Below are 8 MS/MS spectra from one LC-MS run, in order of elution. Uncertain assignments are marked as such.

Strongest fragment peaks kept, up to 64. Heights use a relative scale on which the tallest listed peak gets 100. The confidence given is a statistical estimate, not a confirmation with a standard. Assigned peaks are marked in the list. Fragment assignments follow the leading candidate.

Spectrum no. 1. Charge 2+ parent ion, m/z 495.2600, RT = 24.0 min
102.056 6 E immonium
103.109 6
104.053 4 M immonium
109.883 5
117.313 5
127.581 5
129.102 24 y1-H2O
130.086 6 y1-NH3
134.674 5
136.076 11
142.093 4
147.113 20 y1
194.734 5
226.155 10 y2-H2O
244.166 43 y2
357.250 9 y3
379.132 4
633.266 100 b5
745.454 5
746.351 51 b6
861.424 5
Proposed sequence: MRTEDLPK
Reliability: medium, 75%
Neutral mass: 988.505 Da

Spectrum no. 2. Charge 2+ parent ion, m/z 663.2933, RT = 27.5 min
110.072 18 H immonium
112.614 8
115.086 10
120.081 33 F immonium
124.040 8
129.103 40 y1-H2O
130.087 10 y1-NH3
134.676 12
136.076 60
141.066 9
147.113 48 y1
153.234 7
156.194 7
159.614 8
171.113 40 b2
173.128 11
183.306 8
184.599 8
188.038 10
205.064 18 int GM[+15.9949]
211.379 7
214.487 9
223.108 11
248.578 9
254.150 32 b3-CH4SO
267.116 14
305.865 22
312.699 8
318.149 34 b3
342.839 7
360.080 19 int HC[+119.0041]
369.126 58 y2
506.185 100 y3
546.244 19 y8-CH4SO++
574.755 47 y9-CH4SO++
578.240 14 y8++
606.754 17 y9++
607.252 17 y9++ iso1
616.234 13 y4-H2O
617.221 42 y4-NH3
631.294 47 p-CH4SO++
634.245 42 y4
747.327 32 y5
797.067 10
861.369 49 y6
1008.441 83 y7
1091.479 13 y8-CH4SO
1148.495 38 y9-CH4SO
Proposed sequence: LGM[+15.9949]FNIQHC[+119.0041]K
Reliability: low, 40%
Neutral mass: 1324.572 Da

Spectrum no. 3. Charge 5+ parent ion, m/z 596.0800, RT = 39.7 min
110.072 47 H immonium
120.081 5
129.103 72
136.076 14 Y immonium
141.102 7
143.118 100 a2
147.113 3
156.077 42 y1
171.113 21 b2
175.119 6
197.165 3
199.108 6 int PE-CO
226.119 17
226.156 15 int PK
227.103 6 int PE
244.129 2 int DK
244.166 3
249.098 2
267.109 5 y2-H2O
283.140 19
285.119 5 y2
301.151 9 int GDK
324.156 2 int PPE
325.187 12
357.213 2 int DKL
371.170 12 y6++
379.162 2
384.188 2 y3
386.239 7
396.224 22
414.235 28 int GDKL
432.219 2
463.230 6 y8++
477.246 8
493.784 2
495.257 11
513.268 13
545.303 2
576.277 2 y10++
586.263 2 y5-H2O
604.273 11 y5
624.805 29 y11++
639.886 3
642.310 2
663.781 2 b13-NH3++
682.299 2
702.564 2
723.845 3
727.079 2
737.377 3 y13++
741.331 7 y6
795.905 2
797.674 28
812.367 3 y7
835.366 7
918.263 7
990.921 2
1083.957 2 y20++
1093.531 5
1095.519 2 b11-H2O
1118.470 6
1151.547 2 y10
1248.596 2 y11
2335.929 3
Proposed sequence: AVGDKLPECEADDGCPKPPEIAHGYVEH
Reliability: fairly high, 90%
Organism: Homo sapiens; Neutral mass: 2975.364 Da

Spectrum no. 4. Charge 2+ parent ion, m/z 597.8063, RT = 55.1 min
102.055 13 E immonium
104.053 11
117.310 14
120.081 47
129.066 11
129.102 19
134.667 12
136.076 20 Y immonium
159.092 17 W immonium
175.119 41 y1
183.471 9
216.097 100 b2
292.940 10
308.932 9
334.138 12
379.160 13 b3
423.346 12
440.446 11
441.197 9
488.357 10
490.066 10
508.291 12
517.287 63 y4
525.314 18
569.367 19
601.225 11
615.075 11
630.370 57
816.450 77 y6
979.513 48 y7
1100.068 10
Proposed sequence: NTYLWRGER
Reliability: fairly high, 95%
Chemical formula: C53H79N17O15; Organism: Homo sapiens; Neutral mass: 1193.598 Da

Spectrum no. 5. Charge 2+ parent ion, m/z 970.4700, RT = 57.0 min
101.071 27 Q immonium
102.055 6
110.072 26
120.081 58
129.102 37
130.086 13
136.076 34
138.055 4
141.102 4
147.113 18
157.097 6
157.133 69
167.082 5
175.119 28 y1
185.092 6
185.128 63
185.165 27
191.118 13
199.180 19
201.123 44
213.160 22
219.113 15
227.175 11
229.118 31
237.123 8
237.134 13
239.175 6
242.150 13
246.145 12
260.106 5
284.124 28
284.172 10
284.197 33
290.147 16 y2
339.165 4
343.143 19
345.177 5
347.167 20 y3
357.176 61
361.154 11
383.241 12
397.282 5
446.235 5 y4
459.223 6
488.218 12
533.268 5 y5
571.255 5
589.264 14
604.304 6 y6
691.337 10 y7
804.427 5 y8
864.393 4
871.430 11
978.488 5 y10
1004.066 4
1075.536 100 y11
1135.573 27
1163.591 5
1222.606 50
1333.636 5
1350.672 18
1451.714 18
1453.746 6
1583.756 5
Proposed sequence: CAIQMTQSPSSLSASVGDR with an M+2 precursor
Reliability: fairly high, 85%
Organism: Homo sapiens; Neutral mass: 1938.925 Da (M+2 peak)

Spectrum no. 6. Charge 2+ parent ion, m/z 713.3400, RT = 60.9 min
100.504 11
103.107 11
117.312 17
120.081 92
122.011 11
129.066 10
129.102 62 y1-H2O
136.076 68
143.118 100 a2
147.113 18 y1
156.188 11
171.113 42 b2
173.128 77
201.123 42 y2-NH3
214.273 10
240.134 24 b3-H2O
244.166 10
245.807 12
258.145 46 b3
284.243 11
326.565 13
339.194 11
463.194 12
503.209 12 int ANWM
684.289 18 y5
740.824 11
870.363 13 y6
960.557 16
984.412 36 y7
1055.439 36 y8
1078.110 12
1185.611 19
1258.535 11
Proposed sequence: GISLANWMC[+119.0041]LAK
Reliability: very low, 35%
Neutral mass: 1424.665 Da

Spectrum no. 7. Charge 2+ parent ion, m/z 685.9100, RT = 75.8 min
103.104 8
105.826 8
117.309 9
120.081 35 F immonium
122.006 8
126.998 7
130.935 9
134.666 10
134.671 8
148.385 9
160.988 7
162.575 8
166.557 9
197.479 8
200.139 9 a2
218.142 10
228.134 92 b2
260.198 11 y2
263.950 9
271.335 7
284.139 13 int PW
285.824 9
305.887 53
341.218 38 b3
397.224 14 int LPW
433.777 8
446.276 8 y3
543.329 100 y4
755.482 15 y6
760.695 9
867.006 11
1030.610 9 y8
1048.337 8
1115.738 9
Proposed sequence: INLFQVLPWLK
Reliability: high, 99%
Chemical formula: C69H107N15O14; Organism: Homo sapiens; Neutral mass: 1369.805 Da

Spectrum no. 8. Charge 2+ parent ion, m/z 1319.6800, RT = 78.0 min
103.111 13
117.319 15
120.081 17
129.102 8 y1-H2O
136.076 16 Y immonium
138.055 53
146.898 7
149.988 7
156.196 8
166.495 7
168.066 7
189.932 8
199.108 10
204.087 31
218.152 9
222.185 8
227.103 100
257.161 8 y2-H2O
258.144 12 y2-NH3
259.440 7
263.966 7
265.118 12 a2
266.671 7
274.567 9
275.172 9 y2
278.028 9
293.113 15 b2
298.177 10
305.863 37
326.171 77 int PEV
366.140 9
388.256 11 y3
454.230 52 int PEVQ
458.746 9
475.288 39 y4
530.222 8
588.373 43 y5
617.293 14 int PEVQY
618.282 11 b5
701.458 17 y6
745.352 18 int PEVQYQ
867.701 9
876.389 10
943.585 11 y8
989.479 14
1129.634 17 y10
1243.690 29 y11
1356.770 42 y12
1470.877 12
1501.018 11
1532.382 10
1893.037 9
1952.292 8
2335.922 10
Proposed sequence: YEPEVQYQMILNGEEIILSLQK with an M+1 precursor
Reliability: fairly high, 95%
Chemical formula: C119H189N27O38S; Organism: Homo sapiens; Neutral mass: 2637.345 Da (M+1 peak)

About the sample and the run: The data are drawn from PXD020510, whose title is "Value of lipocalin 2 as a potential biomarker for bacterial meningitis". The specimen is from Homo sapiens. Recorded for this sample: material: cerebrospinal fluid. Protein cleavage by trypsin. Measurements were performed with Q Exactive HF as the instrument.